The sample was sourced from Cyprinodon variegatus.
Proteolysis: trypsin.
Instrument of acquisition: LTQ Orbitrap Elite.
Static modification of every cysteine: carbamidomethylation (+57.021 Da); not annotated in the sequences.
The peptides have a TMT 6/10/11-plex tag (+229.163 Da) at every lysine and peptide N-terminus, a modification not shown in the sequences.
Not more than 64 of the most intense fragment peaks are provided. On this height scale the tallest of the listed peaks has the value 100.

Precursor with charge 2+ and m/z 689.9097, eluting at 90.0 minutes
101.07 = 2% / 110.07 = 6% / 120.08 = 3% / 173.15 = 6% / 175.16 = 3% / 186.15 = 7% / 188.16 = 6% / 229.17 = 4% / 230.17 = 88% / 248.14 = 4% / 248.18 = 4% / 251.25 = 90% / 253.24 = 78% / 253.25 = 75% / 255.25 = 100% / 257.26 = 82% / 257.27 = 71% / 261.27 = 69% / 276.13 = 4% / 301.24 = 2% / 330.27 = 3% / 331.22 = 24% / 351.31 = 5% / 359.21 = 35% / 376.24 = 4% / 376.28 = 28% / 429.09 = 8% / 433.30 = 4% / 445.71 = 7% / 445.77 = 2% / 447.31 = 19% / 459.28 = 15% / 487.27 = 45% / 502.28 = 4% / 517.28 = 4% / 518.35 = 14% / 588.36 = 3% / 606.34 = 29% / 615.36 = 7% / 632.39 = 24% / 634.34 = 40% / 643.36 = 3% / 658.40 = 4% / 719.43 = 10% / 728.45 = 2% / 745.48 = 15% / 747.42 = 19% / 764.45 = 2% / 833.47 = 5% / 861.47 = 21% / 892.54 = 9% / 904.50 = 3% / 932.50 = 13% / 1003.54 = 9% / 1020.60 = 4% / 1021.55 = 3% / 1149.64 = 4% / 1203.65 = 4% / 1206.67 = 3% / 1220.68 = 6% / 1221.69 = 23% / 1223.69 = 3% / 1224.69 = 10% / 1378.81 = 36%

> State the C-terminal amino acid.
Lysine, i.e. K.

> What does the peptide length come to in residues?
Residue count: 8.

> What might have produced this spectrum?
EQFINAAK
Match confidence: 99%
Alternatives: none

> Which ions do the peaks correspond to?
101.07 is immonium Q, 120.08 is immonium F, 230.17 is cleaved tag, 331.22 is a1, 359.21 is b1, 376.28 is y1, 447.31 is y2, 459.28 is a2, 487.27 is b2, 518.35 is y3, 606.34 is a3, 615.36 is y4-NH3, 632.39 is y4, 634.34 is b3, 719.43 is a4, 728.45 is y5-NH3, 745.48 is y5, 747.42 is b4, 833.47 is a5, 861.47 is b5, 892.54 is y6, 932.50 is b6, 1003.54 is b7, 1020.60 is y7, 1378.81 is p

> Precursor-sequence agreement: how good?
Calculated m/z 689.9084 implies an error of +1.9 ppm.